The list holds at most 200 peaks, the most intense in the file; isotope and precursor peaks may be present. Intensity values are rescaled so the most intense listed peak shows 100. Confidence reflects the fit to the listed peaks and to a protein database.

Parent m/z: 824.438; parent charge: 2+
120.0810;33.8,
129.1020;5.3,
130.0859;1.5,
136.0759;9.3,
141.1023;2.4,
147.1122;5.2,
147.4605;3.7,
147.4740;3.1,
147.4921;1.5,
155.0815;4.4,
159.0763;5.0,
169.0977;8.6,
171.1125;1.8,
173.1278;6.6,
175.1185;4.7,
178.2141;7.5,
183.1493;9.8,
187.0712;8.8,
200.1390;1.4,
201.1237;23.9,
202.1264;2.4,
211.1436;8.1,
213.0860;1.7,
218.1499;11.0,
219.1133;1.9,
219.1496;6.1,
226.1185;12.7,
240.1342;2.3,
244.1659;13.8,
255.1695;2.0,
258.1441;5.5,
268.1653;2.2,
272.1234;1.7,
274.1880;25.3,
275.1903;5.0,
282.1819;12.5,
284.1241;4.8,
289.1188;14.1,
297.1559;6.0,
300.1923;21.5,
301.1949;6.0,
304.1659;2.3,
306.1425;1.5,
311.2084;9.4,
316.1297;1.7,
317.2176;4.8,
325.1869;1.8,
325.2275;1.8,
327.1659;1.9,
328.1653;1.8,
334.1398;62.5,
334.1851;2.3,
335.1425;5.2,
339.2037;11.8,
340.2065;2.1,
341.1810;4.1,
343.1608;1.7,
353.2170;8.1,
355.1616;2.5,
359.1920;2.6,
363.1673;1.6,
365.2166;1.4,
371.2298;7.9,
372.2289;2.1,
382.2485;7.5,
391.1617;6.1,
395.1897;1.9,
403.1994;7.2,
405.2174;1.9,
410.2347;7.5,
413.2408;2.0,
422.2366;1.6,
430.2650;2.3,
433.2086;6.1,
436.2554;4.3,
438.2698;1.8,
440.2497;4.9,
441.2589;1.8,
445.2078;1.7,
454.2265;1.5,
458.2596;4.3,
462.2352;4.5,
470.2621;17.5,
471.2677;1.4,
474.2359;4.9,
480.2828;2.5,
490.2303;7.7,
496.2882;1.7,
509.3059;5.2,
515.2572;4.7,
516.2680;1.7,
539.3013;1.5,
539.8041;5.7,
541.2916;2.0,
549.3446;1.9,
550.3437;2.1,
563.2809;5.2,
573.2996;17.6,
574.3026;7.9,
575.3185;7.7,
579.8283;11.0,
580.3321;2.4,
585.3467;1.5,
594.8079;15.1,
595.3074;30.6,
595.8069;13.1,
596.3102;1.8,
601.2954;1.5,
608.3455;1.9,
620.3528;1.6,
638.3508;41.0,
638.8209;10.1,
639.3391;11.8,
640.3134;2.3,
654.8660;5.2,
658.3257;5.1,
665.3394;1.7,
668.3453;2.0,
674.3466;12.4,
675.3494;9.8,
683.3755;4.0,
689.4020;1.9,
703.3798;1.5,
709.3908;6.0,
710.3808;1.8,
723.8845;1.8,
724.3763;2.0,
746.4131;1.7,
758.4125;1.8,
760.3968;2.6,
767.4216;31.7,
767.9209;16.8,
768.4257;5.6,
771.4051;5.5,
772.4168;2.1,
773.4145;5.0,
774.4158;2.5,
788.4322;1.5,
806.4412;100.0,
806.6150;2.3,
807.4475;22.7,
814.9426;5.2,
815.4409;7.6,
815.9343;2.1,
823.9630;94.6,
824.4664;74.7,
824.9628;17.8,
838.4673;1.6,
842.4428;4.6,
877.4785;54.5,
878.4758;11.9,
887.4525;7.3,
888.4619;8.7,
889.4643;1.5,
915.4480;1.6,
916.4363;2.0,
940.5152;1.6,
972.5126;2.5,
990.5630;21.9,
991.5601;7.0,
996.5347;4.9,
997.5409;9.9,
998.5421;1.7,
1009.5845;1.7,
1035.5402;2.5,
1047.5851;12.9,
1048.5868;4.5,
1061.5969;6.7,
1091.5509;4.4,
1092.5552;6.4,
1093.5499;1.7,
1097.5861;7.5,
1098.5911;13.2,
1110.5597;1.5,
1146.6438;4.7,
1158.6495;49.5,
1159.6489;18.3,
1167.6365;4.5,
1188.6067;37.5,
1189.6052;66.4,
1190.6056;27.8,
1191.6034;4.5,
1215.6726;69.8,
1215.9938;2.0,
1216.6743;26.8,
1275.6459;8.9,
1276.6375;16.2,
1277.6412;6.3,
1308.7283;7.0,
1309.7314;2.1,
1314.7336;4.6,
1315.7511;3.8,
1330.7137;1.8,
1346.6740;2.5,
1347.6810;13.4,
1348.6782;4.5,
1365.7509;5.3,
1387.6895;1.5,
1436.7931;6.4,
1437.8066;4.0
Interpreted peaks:
* 806.4412 = y8
* 1215.6726 = y13
* 334.1398 = b3
* 877.4785 = y9
* 1158.6495 = y12
* 638.3508 = y6
* 120.0810 = imm(F)
* 1216.6743 = y13 isotope
* 807.4475 = y8 isotope
* 990.5630 = y10
* 1159.6489 = y12 isotope
* 470.2621 = y4
* 244.1659 = y2
* 226.1185 = int GPA
* 282.1819 = int PAL
* 878.4758 = y9 isotope
* 339.2037 = int GPAL
* 579.8283 = y12^2+
* 187.0712 = b2
* 169.0977 = int PA
* 353.2170 = int PALA
* 490.2303 = b5
* 815.4409 = precursor-18^2+
* 991.5601 = y10 isotope
* 1061.5969 = y11
* 433.2086 = b4
* 709.3908 = y7
* 771.4051 = b8
* 129.1020 = y1-18
* 563.2809 = int PAPAPE
* 335.1425 = b3 isotope
* 147.1122 = y1
* 658.3257 = b7
* 159.0763 = a2
* 1314.7336 = y14
* 842.4428 = b9
* 462.2352 = a5
* 155.0815 = int GP
* 1315.7511 = y14 isotope
* 141.1023 = int PA-28
* 580.3321 = y12^2+ isotope
* 240.1342 = int APA
* 640.3134 = b7-18
* 304.1659 = int FVG
* 772.4168 = b8 isotope
* 340.2065 = int GPAL isotope
* 815.9343 = precursor-18^2+ isotope
* 395.1897 = int PAPE
* 608.3455 = y13^2+
* 405.2174 = a4
* 219.1133 = int AF
* 758.4125 = y16-17^2+
* 325.1869 = int VGPA
* 316.1297 = b3-18
* 306.1425 = a3
* 130.0859 = y1-17
* 788.4322 = y8-18
* 471.2677 = y4 isotope
Suggested sequence: DAFVGPALAPAPAPEPK
Chance of being right: 0.99
Mods: none; Calculated mass: 1646.8668 Da; Matched intensity: 41%; Bond coverage: 13 of 16; Observed mass: 1646.861 Da; Peptide ends: one end was not made by the enzyme

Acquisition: Conditions of this sample: run type: standard; material: synthetic tryptic peptide pool. Fragmentation by HCD; spectra measured on Orbitrap Fusion ETD. These are synthetic peptides, not a digest.